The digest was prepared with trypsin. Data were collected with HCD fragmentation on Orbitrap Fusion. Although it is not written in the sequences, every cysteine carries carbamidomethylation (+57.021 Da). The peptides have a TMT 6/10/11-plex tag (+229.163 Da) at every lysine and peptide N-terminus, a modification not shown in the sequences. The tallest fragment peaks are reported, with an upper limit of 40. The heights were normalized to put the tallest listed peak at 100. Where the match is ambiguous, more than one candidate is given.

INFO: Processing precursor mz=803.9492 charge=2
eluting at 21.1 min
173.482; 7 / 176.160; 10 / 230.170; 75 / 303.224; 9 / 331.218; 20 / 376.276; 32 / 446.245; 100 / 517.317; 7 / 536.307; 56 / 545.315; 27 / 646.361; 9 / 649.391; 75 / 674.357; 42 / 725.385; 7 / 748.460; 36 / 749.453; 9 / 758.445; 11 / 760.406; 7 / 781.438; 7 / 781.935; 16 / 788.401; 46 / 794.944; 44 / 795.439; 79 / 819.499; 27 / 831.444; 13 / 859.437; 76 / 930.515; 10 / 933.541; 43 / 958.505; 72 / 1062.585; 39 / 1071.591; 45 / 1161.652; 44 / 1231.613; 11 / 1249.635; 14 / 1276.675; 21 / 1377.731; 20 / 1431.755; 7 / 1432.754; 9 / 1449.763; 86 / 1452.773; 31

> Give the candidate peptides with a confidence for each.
{"TDVENAVLCK": "firm"}

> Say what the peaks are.
230.170	whole tag
303.224	a_1
331.218	b_1
376.276	y_1
446.245	b_2
517.317	a_3
536.307	y_2
545.315	b_3
646.361	a_4
649.391	y_3
674.357	b_4
748.460	y_4
760.406	a_5
788.401	b_5
794.944	precursor-18^2
795.439	precursor-17^2
819.499	y_5
831.444	a_6
859.437	b_6
930.515	a_7
933.541	y_6
958.505	b_7
1062.585	y_7
1071.591	b_8
1161.652	y_8
1231.613	b_9
1276.675	y_9

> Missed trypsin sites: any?
Missed cleavages: none.

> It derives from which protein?
Transmembrane 9 superfamily member (CHLRE_16g675958v5, A0A2K3CTZ8), residues 58 to 67.

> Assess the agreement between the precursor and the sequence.
From the calculated m/z, 803.9474, an error of +2.3 ppm follows.

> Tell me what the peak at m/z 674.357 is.
Assignment for m/z 674.357: b_4, i.e. the first 4 residues (TDVE), charge 1+.